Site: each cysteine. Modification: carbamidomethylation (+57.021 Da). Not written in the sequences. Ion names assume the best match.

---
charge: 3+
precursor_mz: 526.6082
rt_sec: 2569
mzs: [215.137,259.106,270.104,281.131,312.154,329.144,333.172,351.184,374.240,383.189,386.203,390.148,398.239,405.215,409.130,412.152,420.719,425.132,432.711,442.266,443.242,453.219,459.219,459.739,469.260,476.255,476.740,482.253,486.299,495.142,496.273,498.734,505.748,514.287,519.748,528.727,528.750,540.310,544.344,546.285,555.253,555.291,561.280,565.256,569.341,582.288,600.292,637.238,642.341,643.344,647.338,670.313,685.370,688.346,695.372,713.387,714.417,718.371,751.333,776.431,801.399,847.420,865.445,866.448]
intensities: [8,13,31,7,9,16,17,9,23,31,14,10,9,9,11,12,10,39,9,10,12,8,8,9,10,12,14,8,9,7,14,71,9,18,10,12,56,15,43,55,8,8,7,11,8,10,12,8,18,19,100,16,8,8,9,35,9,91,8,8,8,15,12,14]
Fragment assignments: y3 (333.172); y6 (546.285); y7 (647.338); y8 (718.371); y9 (865.445); b5 (514.287); b6 (642.341); b7 (713.387); y4-H2O (386.203); y9-H2O (847.420); y10-H2O^2 (459.739); y14-H2O^2 (688.346); b4-H2O (383.189); b5-H2O (496.273); b7-H2O (695.372); internal AAAD (329.144)
Suggested sequence: IADTIQAFATAAADAK
Confidence in the match: good, 90%
Molecular formula: C69H112N18O24
Explained intensity: 40%
Bonds covered: 7 of 15
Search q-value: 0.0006
Protein match: Old yellow enzyme (OYE)-family NADH:flavin oxidoreductase (CCNA_02213, A0A0H3C8H7)
Protein positions: 141-156
Species: Caulobacter vibrioides
Precursor neutral mass: 1576.803 Da
Cleavage: one end was not made by the enzyme
Order not fixed by the main ion series: I1-I5, D14-K16

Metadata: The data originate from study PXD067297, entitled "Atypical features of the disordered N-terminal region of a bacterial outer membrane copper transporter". Sample: Caulobacter vibrioides NA1000. Sample conditions: strain: NA1000; medium: PYE. Proteins were cut into peptides with trypsin. Spectra from timsTOF Pro.